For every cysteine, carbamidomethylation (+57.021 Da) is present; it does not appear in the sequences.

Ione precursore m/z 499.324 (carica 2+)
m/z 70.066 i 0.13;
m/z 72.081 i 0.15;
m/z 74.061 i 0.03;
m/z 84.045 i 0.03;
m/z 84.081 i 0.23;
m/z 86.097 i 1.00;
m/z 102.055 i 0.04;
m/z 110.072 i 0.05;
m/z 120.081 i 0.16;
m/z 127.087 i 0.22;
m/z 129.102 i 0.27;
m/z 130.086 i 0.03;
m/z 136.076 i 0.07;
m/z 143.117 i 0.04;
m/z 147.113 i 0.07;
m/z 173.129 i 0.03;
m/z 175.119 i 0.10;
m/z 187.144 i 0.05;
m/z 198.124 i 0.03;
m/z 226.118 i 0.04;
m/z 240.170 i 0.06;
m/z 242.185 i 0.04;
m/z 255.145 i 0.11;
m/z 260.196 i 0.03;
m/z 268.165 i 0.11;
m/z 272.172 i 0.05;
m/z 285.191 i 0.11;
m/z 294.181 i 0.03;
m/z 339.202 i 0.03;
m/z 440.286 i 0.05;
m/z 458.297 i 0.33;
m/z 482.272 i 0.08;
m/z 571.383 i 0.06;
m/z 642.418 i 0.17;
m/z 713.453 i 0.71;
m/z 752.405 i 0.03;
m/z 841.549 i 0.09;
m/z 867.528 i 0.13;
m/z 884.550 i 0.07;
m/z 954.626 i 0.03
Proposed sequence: IK(+43.01)AALPTLK (confidence 0.85); else (+43.01)-IKAALPTLK (confidence 0.05)
Modifications: carbamylation on K2 | Elemental formula: C46H84N12O12 | Calculated monoisotopic mass: 996.6332 Da | Matched intensity: 71% | Backbone bonds with an ion: 7 of 8 | Protein match: Phosphoglycerate kinase (pgk, Q9I5Y4) | Neutral mass: 996.633 Da | Residues the ladder does not order: P6-T7
Ions assigned for the first candidate: 70.066 = imm P, 74.061 = imm T, 84.081 = imm K-NH3, 86.097 = imm L/I, 129.102 = y_1-H2O, 130.086 = y_1-NH3, 147.113 = y_1, 242.185 = y_2-H2O, 260.196 = y_2, 268.165 = b_2-NH3, 285.191 = b_2, 339.202 = b_3-NH3, 440.286 = y_4-H2O, 458.297 = y_4, 571.383 = y_5, 642.418 = y_6, 713.453 = y_7, 867.528 = y_8-NH3, 884.550 = y_8

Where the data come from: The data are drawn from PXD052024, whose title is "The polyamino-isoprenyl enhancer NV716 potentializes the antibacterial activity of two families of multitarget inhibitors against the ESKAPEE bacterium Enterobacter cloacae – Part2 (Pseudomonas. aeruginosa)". Material from Pseudomonas aeruginosa BWHPSA046 was analysed. Sample conditions: strain: PAO1; material: total cell lysate; extract: streptavidin enrichment of desthiobiotin-clicked proteins. The digesting enzyme was trypsin. The data come from Q Exactive Plus. Fragments with a clear isotope pattern were recalculated as singly charged ions.